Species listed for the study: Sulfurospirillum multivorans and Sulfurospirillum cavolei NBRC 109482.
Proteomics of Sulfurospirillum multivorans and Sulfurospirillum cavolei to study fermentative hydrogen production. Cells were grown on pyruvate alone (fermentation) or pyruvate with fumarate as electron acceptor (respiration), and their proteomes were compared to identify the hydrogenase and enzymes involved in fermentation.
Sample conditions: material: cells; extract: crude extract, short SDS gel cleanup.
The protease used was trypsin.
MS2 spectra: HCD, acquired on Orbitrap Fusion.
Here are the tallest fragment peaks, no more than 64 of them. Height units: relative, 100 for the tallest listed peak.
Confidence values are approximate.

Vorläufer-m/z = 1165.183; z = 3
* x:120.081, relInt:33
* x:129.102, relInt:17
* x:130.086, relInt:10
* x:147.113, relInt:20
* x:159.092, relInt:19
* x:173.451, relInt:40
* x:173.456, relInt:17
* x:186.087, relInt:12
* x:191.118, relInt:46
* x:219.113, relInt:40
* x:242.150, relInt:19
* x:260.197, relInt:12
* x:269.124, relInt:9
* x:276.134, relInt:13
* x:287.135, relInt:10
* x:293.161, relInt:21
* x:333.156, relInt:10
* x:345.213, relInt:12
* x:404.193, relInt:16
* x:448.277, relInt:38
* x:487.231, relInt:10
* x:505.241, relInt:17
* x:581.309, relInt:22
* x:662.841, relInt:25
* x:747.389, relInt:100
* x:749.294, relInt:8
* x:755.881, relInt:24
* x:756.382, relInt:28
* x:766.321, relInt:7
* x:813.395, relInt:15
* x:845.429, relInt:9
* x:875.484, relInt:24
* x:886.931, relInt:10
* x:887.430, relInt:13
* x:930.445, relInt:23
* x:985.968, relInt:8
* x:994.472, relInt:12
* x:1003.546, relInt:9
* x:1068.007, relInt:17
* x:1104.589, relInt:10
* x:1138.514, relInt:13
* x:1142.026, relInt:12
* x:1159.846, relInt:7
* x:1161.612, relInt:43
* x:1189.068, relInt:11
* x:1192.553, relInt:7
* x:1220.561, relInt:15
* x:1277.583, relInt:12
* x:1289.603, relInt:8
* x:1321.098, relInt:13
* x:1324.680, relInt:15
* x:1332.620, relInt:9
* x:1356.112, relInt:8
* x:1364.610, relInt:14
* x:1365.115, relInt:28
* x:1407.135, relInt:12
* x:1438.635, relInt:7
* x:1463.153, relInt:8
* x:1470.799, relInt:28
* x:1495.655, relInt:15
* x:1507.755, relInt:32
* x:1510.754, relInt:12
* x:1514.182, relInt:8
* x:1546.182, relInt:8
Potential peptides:
1. AFGQTNM(ox)SSNGTM(ox)FQSFDWYGTQKPSDSTIK (prob. 99%)
Share of listed intensity explained: 74%; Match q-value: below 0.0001; Organism: Sulfurospirillum multivorans; Neutral mass: 3492.527 Da
Marked peaks: immonium F at 120.081, y1-H2O at 129.102, y1-NH3 at 130.086, y1 at 147.113, immonium W at 159.092, int(GQ) at 186.087, a2 at 191.118, b2 at 219.113, y2 at 260.197, int(GQT-H2O) at 269.124, b3 at 276.134, int(GQT) at 287.135, int(FGQ) at 333.156, b4 at 404.193, y4 at 448.277, b5-H2O at 487.231, b5 at 505.241, y11²⁺ at 581.309, y12²⁺ at 662.841, y7 at 747.389, b7-NH3 at 749.294, y13²⁺ at 755.881, y13²⁺ M+1 at 756.382, b7 at 766.321, y14²⁺ at 813.395, y8 at 875.484, y15²⁺ at 886.931, y15²⁺ M+1 at 887.430, y16²⁺ at 930.445, y17-NH3²⁺ at 985.968, y17²⁺ at 994.472, y9 at 1003.546, y18²⁺ at 1068.007, y10 at 1104.589, y11 at 1161.612, y21²⁺ at 1220.561, y22²⁺ at 1277.583, y23²⁺ at 1321.098, y12 at 1324.680, y24-CH4SO²⁺ at 1332.620, y24-NH3²⁺ at 1356.112, y24²⁺ at 1364.610, y24²⁺ M+1 at 1365.115, y13 at 1510.754